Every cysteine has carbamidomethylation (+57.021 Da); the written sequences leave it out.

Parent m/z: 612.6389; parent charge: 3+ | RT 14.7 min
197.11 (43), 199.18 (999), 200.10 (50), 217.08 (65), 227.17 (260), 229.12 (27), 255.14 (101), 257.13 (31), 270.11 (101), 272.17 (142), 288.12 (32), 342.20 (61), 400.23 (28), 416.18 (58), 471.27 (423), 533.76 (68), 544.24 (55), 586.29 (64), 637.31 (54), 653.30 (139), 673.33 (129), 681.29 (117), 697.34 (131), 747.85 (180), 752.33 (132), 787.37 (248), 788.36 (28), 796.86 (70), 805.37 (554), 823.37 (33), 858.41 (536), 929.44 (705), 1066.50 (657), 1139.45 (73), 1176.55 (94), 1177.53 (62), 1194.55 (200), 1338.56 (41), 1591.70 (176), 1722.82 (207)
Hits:
#1 LLDTAQQHAANSDAQPR - 99%
Modifications: none; Calculated monoisotopic mass: 1834.8922 Da; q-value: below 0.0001; From protein: t-SNARE coiled-coil homology domain-containing protein (SMACR_06810, A0A8S8ZQ05); Position in protein: 33-49; Neutral mass: 1834.895 Da
Peak identities: 199.18 a2 | 200.10 internal AQ | 217.08 internal DT | 227.17 b2 | 229.12 internal LD | 255.14 y2-NH3 | 257.13 internal QQ | 270.11 internal DTA-H2O | 272.17 y2 | 288.12 internal DTA | 342.20 b3 | 400.23 y3 | 416.18 internal DTAQ | 471.27 y4 | 533.76 y10^2 | 586.29 y5 | 653.30 y12-NH3^2 | 673.33 y6 | 697.34 y13^2 | 747.85 y14^2 | 787.37 y7 | 796.86 y15-NH3^2 | 805.37 y15^2 | 858.41 y8 | 929.44 y9 | 1066.50 y10 | 1176.55 y11-H2O | 1177.53 y11-NH3 | 1194.55 y11 | 1591.70 y15-H2O | 1722.82 y16

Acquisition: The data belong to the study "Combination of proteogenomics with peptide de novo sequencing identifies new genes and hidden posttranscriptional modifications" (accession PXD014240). The sample comes from Sordaria macrospora. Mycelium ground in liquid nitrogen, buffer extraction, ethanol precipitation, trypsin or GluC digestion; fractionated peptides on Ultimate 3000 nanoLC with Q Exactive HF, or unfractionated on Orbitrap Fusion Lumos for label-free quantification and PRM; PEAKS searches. The sample: strain: R19027 (wild type); genotype: wild type; genome: PRJNA391581; material: mycelium; time: 7 days; medium: BMM liquid medium; method: trypsin digestion, pH 8. Cleavage enzyme: trypsin.